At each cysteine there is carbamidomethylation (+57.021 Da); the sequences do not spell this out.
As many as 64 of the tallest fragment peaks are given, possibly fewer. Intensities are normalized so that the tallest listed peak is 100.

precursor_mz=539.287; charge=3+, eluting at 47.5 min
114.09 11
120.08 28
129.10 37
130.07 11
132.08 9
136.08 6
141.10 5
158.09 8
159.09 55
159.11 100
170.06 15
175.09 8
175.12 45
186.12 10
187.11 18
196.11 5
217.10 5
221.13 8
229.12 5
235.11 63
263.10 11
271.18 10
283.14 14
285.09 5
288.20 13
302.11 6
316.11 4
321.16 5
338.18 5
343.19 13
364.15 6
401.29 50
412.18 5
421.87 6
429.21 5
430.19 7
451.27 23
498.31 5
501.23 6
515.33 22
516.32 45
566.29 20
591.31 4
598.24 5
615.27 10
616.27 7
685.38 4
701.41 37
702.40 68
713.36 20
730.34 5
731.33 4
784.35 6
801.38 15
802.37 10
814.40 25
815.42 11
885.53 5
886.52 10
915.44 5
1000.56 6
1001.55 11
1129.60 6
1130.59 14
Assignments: y1 = 175.12, y2 = 288.20, y3 = 401.29, y4 = 516.32, y5 = 702.40, y7 = 886.52, y8 = 1001.55, y9 = 1130.59, b2 = 187.11, b7 = 730.34, b8 = 801.38, y1-NH3 = 158.09, y2-NH3 = 271.18, y4-H2O = 498.31, y5-NH3 = 685.38, y5-NH3++ = 343.19, b3-H2O = 283.14, b8-NH3 = 784.35, a2 = 159.11, GK internal = 186.12, N(deam)L internal = 229.12, EDA internal = 316.11, NGKE internal = 429.21, GKED internal = 430.19, imm(W) = 159.09
Peptide: SVNGKEDAIWN(deam)LLR, tentative or SVN(deam)GKEDAIWNLLR, tentative
These differ only in where the modification sits.
Precursor neutral mass: 1614.839 Da

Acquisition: Sample origin: Homo sapiens. The sample: material: ejaculated spermatozoa. The protein sample was treated with trypsin for digestion. Fragment ions were generated by HCD.